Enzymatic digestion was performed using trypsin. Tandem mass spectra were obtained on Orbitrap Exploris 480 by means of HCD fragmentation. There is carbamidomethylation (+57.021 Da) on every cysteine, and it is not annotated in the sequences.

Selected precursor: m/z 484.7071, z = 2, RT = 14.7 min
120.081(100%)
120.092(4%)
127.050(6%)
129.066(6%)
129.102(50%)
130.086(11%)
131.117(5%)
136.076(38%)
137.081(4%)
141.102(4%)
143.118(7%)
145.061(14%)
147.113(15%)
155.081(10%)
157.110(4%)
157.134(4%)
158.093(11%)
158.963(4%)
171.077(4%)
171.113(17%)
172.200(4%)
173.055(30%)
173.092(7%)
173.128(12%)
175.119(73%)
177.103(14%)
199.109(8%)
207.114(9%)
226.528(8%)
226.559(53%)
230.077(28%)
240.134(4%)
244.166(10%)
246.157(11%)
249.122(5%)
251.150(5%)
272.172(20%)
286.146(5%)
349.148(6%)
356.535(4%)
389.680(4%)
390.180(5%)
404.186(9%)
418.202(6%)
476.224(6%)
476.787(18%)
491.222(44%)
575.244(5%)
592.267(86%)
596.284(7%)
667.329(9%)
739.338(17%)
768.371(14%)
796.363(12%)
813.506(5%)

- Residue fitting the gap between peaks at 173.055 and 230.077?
  The match is glycine (G): gap 57.022, residue mass 57.021.

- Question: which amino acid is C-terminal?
  Arginine, symbol R.

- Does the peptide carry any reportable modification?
  Modifications to report: none.

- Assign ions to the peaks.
  - y1 +R, 175.12
- y3 +ND, 404.19
- y4 +S, 491.22
- y5 +T, 592.27
- y6 +F, 739.34
- y7 +G, 796.36
- b2 +DG, 173.06
- b3 +G, 230.08
- y1-H2O, 157.11
- y1-NH3, 158.09
- y5-NH3, 575.24
- y7-H2O^2, 389.68
- a2, 145.06
- int FT, 249.12
- immonium F, 120.08

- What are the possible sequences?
  1) DGGFTSNDR	99%

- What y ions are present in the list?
  y1, y3, y4, y5, y6 and y7.

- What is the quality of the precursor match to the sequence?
  The expected m/z is 484.7070, making the error +0.1 ppm.

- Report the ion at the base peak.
  The signal at m/z 120.081 is annotated immonium F: the immonium ion of phenylalanine.

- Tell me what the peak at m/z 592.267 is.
  m/z 592.267 represents y5, namely the last 5 residues (TSNDR), charge 1+.